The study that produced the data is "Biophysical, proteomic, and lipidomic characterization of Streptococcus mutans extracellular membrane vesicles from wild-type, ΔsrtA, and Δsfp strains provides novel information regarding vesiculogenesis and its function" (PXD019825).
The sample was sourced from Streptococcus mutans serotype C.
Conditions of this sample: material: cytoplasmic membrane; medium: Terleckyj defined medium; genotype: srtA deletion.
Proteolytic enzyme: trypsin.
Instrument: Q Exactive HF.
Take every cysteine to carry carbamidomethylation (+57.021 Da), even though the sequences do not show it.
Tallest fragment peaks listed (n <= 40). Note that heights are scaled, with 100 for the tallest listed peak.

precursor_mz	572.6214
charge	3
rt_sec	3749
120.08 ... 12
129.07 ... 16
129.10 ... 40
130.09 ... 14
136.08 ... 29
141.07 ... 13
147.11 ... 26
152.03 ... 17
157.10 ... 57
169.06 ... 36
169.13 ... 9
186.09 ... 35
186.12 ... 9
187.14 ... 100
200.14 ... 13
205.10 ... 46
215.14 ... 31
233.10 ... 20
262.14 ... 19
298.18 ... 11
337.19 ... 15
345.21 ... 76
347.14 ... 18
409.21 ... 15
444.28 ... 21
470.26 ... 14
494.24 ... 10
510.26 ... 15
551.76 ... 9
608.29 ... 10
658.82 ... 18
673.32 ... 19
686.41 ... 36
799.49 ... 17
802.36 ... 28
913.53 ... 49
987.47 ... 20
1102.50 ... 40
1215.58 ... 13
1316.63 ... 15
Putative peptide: GQTITIDGKEYTFDK, probability 99%
Formula: C76H118N18O27; Theoretical neutral mass: 1714.8414 Da; Cleavages seen: 11 of 14; Precursor neutral mass: 1714.842 Da; Order taken from the database: G1-Q2, T3-I4, G8-K9
Peaks accounted for: 147.11 y1, 262.14 y2, 409.21 y3, 510.26 y4, 673.32 y5, 802.36 y6, 987.47 y8, 494.24 y8^2+, 1102.50 y9, 551.76 y9^2+, 1215.58 y10, 608.29 y10^2+, 1316.63 y11, 658.82 y11^2+, 186.09 b2, 129.10 y1-18, 130.09 y1-17, 169.06 b2-17, 120.08 imm(F), 136.08 imm(Y)
Further peaks fit a co-eluting peptide: TMNLLEVPTK [z=2] - 233.10 b2, 345.21 y3, 347.14 b3, 444.28 y4, 686.41 y6, 799.49 y7, 913.53 y8